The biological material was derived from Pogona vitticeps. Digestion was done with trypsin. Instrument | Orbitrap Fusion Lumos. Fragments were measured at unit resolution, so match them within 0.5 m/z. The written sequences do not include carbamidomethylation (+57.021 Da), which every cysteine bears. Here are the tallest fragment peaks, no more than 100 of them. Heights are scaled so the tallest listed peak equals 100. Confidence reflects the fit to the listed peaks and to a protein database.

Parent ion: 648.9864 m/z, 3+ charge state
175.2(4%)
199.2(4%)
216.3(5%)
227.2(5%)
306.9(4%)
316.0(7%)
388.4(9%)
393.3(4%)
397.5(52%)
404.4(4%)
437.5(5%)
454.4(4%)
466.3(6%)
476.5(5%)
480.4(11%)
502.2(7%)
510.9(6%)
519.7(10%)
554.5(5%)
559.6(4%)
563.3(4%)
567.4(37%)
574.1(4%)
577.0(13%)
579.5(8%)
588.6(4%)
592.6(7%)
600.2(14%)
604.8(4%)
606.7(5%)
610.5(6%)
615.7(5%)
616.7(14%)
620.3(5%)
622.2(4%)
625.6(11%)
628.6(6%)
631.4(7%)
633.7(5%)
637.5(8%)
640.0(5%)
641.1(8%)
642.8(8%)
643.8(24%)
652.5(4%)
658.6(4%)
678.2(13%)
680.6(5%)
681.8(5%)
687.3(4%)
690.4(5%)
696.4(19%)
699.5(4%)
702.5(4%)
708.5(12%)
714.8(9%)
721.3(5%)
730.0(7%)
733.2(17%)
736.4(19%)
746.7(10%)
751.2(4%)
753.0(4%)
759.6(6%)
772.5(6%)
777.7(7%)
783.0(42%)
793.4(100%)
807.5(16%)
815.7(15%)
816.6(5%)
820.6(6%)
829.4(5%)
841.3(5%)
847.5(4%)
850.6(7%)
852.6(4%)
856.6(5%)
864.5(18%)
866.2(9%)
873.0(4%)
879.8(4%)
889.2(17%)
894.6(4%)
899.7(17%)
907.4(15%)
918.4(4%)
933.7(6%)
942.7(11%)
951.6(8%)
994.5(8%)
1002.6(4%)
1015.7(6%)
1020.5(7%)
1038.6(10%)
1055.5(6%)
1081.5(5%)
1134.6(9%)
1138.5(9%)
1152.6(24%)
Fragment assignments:
175.2 → y1 +R
393.3 → y3 +MS
480.4 → y4 +S
567.4 → y5 +S
696.4 → y6 +E
793.4 → y7 +P
397.5 → y7^2
907.4 → y8 +N
994.5 → y9 +S
1081.5 → y10 +S
1138.5 → y11 +G
216.3 → b2 +SK
466.3 → b4 +HL
579.5 → b5 +L
708.5 → b6 +E
807.5 → b7 +V
864.5 → b8 +G
951.6 → b9 +S
1038.6 → b10 +S
519.7 → b10^2
1152.6 → b11 +N
577.0 → b11^2
625.6 → b12^2 +P
733.2 → b14^2 +ES
847.5 → b8-NH3
1020.5 → b10-H2O
1134.6 → b11-H2O
Top hit: SKHLLEVGSSNPESSMSR
Posterior probability: 99%
Modifications: none; Precursor error: +0.1 ppm; Bond coverage: 14 of 17; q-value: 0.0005; Protein: Pleckstrin homology domain-containing family A member 7 isoform X1 (PLEKHA7, A0A6J0UKF7); Precursor neutral mass: 1943.937 Da; Residues whose order the peaks leave open: S1-K2, H3-L4, M16-S17